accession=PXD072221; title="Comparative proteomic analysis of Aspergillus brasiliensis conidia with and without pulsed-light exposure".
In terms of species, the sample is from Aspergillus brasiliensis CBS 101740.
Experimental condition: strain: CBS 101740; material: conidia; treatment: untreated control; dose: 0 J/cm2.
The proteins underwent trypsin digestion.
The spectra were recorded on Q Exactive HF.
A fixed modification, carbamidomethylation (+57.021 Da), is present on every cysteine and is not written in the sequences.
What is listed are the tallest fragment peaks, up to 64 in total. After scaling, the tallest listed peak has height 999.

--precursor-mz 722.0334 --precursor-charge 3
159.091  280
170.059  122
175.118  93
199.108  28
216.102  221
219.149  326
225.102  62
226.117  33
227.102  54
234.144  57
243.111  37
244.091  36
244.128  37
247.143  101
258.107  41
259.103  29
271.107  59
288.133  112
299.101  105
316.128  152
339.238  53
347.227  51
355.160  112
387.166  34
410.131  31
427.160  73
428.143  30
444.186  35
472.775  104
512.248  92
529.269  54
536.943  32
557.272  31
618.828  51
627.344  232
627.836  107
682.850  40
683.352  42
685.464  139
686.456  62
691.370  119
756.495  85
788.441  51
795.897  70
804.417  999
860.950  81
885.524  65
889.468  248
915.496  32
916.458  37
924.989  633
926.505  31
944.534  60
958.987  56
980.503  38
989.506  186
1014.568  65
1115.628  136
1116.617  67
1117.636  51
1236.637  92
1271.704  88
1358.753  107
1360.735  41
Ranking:
1. WEAGLPEQPPDRPFAGLQR 99%
Chemical formula: C98H146N28O28
Calculated monoisotopic mass: 2163.0861 Da
Cleavages seen: 10 of 18
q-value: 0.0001
Taxon: Aspergillus brasiliensis
Neutral mass: 2163.078 Da
Interpreted peaks: {"159.091": "imm(W)", "175.118": "y1", "199.108": "internal-PE-28", "226.117": "internal-QP", "227.102": "internal-PE", "258.107": "internal-EQ", "288.133": "a2", "316.128": "b2", "355.160": "internal-PEQ", "387.166": "b3", "444.186": "b4", "472.775": "y8(2+)", "557.272": "b5", "618.828": "y11-17(2+)", "627.344": "y11(2+)", "682.850": "y12-17(2+)", "683.352": "y12-17(2+)+i", "691.370": "y12(2+)", "788.441": "y7", "795.897": "y14-17(2+)", "804.417": "y14(2+)", "860.950": "y15(2+)", "889.468": "y16(2+)", "924.989": "y17(2+)", "944.534": "y8", "980.503": "y18-18(2+)", "989.506": "y18(2+)", "1236.637": "y11-17"}